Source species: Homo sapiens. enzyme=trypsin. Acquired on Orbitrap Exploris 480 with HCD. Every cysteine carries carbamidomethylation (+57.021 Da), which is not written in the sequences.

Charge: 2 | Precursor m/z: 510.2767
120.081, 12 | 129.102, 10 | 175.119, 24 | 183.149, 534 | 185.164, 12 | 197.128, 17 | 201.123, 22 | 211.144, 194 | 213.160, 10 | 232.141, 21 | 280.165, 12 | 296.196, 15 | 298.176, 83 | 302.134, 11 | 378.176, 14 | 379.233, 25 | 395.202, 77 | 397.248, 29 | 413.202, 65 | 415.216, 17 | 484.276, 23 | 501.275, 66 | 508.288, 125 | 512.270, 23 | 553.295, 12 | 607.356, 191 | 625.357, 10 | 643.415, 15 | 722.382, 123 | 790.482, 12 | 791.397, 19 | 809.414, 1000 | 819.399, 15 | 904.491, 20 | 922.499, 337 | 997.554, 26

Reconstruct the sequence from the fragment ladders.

Precursor at m/z 510.2767 and 2+, hence neutral mass 1018.539 Da.

Reading the y ions from the C-terminus, with water plus a proton (19.018) as the start:
y1 175.119: +156.101 = R
y2 232.141: +57.022 = G
y3 395.202: +163.061 = Y
y4 508.288: +113.086 = L/I
y5 607.356: +99.068 = V
y6 722.382: +115.026 = D
y7 809.414: +87.032 = S
y8 922.499: +113.085 = L/I
From the final y ion to the full peptide (MH+): 97.05 = P

From a start of one proton (1.007), the b ions read from the N-terminal end:
b2 211.144: +210.137 = a gap that may be L/I + P (this step gives no order)
b3 298.176: +87.032 = S
b4 413.202: +115.026 = D
b5 512.270: +99.068 = V
b6 625.357: +113.087 = L/I
Last b ion to whole peptide (MH+, less water): 376.18 = an open gap

The spectrum matches PLSDVLYGR, whose calculated mass is 1018.545 Da. Telling L from I takes more than these masses.

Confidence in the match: 99%
Ions assigned: y1 = 175.119, a2 = 183.149, VL-CO internal = 185.164, LS internal = 201.123, b2 = 211.144, VL internal = 213.160, y2 = 232.141, b3-H2O = 280.165, b3 = 298.176, SDV internal = 302.134, y3-NH3 = 378.176, y3 = 395.202, b4 = 413.202, LSDV internal = 415.216, a5 = 484.276, prec-H2O^2 = 501.275, y4 = 508.288, b5 = 512.270, y5 = 607.356, b6 = 625.357, y6 = 722.382, y7-H2O = 791.397, y7 = 809.414, y8-H2O = 904.491, y8 = 922.499